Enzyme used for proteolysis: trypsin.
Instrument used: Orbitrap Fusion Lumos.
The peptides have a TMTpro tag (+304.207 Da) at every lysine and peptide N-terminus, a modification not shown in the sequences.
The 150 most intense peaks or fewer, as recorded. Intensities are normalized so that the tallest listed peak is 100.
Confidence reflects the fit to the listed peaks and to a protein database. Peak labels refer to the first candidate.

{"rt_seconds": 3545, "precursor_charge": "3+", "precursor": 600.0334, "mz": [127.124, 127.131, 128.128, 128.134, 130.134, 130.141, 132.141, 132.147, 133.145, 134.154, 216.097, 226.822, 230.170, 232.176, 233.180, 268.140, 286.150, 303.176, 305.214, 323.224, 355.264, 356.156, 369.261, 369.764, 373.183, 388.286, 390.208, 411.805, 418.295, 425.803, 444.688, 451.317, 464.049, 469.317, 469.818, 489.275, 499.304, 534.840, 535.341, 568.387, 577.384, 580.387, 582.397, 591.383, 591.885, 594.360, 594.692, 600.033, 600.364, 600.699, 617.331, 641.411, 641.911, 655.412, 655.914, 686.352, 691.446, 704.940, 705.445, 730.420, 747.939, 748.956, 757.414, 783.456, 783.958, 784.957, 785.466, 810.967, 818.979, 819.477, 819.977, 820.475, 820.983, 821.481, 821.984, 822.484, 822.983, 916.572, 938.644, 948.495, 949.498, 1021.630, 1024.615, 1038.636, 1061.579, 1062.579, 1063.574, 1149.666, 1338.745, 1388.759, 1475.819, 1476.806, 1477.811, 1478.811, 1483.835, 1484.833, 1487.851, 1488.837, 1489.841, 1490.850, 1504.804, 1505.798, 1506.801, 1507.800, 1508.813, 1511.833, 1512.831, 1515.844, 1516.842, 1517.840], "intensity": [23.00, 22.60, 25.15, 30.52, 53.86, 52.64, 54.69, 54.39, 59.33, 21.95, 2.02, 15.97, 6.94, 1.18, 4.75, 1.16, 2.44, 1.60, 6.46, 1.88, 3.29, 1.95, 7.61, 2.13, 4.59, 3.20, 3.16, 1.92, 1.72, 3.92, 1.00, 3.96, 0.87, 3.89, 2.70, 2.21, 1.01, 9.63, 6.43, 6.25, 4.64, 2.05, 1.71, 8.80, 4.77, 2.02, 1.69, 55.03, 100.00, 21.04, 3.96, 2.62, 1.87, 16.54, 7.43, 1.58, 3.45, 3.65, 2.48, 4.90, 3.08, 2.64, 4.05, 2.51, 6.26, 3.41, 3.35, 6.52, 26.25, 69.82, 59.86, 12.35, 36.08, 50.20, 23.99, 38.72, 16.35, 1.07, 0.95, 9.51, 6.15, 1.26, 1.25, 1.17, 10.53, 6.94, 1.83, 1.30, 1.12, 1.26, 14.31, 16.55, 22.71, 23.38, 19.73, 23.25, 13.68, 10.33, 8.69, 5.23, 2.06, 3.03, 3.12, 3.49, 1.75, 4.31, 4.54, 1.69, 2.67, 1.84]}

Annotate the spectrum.
127.124	reporter ion
127.131	reporter ion
128.128	reporter ion
128.134	reporter ion
130.134	reporter ion
130.141	reporter ion
132.141	reporter ion
132.147	reporter ion
133.145	reporter ion
134.154	reporter ion
286.150	y2-NH3
303.176	y2
305.214	cleaved tag
369.261	b1++
369.764	b1++ M+1
373.183	y3-NH3
390.208	y3
425.803	b2++
469.317	b3++
469.818	b3++ M+1
489.275	y4
534.840	b4++
535.341	b4++ M+1
591.383	b5++
591.885	b5++ M+1
594.360	prec-NH3+++
594.692	prec-NH3+++ M+1
600.033	prec+++
600.364	prec+++ M+1
600.699	prec+++ M+2
617.331	y5
655.412	b6++
655.914	b6++ M+1
704.940	b7++
705.445	b7++ M+1
730.420	y6
948.495	y8
949.498	y8 M+1
1061.579	y9
1062.579	y9 M+1
1063.574	y9 M+2

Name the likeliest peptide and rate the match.
  KISMLQVSQR | firm, 99%

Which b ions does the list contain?
b1, b2, b3, b4, b5, b6 and b7.

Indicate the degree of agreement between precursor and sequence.
Theoretical m/z 600.0337; mass error -0.4 ppm.

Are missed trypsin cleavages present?
The enzyme failed to cut after K1, giving a count of 1.